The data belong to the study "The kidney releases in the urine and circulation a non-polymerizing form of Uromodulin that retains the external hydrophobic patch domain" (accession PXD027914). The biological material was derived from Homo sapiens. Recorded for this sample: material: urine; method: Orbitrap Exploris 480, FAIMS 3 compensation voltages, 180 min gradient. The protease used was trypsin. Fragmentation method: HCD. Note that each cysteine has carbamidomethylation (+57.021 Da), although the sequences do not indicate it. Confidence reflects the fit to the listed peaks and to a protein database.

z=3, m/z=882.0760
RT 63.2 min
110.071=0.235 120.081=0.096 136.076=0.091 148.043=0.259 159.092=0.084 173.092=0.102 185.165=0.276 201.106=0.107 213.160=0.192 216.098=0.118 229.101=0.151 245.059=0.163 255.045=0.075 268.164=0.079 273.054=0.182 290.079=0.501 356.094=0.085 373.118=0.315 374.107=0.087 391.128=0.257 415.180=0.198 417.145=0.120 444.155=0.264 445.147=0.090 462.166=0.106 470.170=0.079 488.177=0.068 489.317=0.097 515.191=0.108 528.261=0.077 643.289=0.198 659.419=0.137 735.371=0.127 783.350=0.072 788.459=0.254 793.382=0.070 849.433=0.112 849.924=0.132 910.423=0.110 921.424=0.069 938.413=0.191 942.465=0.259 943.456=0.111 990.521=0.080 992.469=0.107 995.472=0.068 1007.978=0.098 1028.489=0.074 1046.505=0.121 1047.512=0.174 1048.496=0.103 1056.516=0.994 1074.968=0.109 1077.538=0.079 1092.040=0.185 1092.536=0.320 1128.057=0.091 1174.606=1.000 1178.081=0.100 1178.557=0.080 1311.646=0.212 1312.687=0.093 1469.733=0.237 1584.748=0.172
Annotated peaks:
mz,ion
489.317,y_4
659.419,y_6
788.459,y_7
990.521,y_9
1174.606,y_11
1469.733,y_14
735.371,y_14^2+
415.180,internal DEGI
110.071,H immonium
159.092,W immonium
Candidate peptides: {"CNTAAPM[+15.9949]WLNGTHPSSDEGIVSRK": "90%"}
Modifications: oxidation on M7 | Chemical formula: C110H174N34O38S2 | Monoisotopic mass: 2643.2170 Da | Precursor error: -4.1 ppm | Share of listed intensity explained: 22% | Backbone bonds with an ion: 6 of 23 | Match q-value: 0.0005 | Protein: Uromodulin (UMOD, P07911) | Protein positions: 223-246 | Taxon: Homo sapiens | Order taken from the database: C1-N10, G11-H13, P14-S15, S16-D17, G19-I20, V21-K24